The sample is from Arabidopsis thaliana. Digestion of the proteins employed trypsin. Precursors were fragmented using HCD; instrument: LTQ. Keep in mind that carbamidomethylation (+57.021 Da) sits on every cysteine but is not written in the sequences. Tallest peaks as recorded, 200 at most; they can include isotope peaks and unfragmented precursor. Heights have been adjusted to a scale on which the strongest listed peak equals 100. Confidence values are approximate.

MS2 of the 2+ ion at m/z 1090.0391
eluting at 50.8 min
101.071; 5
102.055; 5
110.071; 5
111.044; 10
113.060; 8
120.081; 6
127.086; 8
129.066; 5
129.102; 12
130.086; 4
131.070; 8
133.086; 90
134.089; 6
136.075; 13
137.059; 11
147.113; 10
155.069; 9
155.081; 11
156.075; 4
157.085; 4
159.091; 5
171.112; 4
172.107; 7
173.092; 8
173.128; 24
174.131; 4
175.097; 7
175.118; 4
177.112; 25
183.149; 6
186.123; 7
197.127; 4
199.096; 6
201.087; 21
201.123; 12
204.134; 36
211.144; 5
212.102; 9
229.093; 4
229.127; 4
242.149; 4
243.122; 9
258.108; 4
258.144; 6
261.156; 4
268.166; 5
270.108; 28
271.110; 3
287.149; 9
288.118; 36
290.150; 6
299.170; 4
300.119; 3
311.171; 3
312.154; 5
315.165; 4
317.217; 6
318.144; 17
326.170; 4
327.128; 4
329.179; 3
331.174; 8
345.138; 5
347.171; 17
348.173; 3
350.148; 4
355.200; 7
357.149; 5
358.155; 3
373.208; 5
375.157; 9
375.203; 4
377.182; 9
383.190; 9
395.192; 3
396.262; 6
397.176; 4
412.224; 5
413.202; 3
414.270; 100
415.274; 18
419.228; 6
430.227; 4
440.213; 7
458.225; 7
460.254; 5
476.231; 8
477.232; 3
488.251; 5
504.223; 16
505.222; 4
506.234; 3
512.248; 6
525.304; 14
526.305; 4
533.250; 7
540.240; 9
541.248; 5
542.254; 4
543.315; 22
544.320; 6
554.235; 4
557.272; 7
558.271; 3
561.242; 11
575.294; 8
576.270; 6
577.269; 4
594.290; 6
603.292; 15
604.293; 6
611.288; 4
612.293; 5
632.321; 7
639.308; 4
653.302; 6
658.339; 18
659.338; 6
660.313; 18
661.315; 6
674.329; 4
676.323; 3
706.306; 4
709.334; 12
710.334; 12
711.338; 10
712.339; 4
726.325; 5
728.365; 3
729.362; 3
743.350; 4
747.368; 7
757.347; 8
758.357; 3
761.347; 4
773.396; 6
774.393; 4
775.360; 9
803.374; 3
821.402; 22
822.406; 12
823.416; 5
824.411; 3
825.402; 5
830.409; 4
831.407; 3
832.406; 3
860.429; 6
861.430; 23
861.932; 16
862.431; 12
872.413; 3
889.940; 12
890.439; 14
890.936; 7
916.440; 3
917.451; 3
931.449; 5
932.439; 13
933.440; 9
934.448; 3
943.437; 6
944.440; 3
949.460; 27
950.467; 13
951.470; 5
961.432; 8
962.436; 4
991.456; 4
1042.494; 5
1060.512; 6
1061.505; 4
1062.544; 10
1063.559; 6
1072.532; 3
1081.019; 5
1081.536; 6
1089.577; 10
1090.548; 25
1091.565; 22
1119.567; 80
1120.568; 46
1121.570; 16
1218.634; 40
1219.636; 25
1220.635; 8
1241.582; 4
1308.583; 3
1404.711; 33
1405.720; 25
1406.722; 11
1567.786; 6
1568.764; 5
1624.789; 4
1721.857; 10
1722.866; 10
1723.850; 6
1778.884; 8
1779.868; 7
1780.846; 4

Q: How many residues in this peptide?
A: A total of 20 residues.

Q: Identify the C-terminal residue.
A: The residue is lysine (K).

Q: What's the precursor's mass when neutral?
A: Neutral mass: 2178.064 Da; formula: (m/z − 1.00728) × 2.

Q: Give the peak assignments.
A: y4 = 414.270 | y10 = 1119.567 | y10 isotope = 1120.568 | y11 = 1218.634 | b3 = 288.118 | y2 = 204.134 | y12 = 1404.711 | b3-18 = 270.108 | y8 = 949.460 | y11 isotope = 1219.636 | y12 isotope = 1405.720 | int(SL-28) = 173.128 | y15^2 = 861.430 | y5 = 543.315 | y7 = 821.402 | b2 = 201.087 | y4 isotope = 415.274 | y6 = 658.339 | int(PGYWVG) = 660.313 | int(PGY) = 318.144 | y10 2nd isotope = 1121.570 | y15^2 isotope = 861.932 | int(PGYW) = 504.223 | int(PGYWV) = 603.292 | y5-18 = 525.304 | y16^2 isotope = 890.439 | y8-17 = 932.439 | y8 isotope = 950.467 | imm. Y = 136.075 | y15^2 2nd isotope = 862.431 | y1-18 = 129.102 | int(SL) = 201.123 | y16^2 = 889.940 | y7 isotope = 822.406 | int(GP) = 155.081 | y12 2nd isotope = 1406.722 | y15 = 1721.857 | y9 = 1062.544 | y1 = 147.113 | y15 isotope = 1722.866 | b8 = 775.360 | a9 = 933.440 | b4-18 = 383.190 | int(GPG) = 212.102 | y16 = 1778.884 | b8-18 = 757.347 | a2 = 173.092 | y11 2nd isotope = 1220.635 | b9 = 961.432 | int(GP-28) = 127.086 | b5 = 458.225 | b5-18 = 440.213 | int(SLGP) = 355.200 | a8 = 747.368 | y16^2 2nd isotope = 890.936 | y2-18 = 186.123 | y5 isotope = 544.320 | int(SLG) = 258.144 | y3 = 317.217 | int(PGYWVG) isotope = 661.315 | y6 isotope = 659.338 | y4-18 = 396.262 | b7-18 = 594.290 | y13 = 1567.786 | int(PL-28) = 183.149 | b10 = 1060.512 | int(PGYWV) isotope = 604.293 | b9-18 = 943.437 | int(PL) = 211.144 | b7 = 612.293 | imm. Q = 101.071 | y8-18 = 931.449 | int(LGP) = 268.166 | imm. E = 102.055 | y7 2nd isotope = 823.416 | imm. W = 159.091 | y8 2nd isotope = 951.470 | b10-18 = 1042.494 | y1-17 = 130.086 | int(IQ) = 242.149 | b9 isotope = 962.436 | y14 = 1624.789 | a5 = 430.227 | y5-18 isotope = 526.305 | int(LG) = 171.112 | int(PGYW) isotope = 505.222 | int(SL-28) isotope = 174.131 | int(YW) = 350.148 | int(GIQ) = 299.170 | b3-18 isotope = 271.110 | a9 isotope = 934.448 | b9-18 isotope = 944.440

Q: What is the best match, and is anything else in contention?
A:
  AESLGPGYWVGIQYDEPLGK (99%)

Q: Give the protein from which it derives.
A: Tubulin-folding cofactor B (TFCB, Q67Z52), residues 182 to 201; it is shared, with other genes numbering 1.

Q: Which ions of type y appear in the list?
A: y1, y2, y3, y4, y5, y6, y7, y8, y9, y10, y11, y12, y13, y14, y15 and y16.

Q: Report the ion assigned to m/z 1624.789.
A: m/z 1624.789: y14, the last 14 residues (GYWVGIQYDEPLGK), charge 1+.

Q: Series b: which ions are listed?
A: b2, b3, b5, b7, b8, b9 and b10.